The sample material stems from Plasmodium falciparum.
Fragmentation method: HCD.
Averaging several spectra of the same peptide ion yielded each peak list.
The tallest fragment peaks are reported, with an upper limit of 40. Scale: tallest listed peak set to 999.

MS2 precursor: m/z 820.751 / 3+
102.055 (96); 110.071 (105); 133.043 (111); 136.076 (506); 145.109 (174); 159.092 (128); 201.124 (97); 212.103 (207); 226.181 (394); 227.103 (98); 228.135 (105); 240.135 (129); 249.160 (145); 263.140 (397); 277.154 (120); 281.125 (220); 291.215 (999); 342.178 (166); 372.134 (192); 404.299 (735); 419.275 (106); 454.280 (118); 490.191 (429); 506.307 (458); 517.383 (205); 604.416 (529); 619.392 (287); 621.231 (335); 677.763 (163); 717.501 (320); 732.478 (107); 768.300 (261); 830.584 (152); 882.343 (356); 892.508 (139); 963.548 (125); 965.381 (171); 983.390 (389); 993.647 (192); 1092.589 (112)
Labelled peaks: {"291.215": "y1 +K(itraq4)", "404.299": "y2 +L", "517.383": "y3 +I", "604.416": "y4 +S", "717.501": "y5 +L", "830.584": "y6 +L", "993.647": "y7 +Y", "490.191": "b3 +(itraq4)-DDD", "621.231": "b4 +M", "768.300": "b5 +F", "882.343": "b6 +N", "983.390": "b7 +T", "965.381": "b7-H2O", "201.124": "int. LS", "212.103": "int. PN", "249.160": "int. IY-CO", "277.154": "int. IY", "372.134": "int. PNC(cam)", "133.043": "C(cam) immonium", "136.076": "Y immonium", "145.109": "whole tag"}
Rank 1: (itraq4)-DDDMFNTPNC(cam)IYLLSILK(itraq4)
Chance of being right: 99%
Molecular formula: C104[13C]6H174N24[15N]2O33S2; Share of listed intensity explained: 66%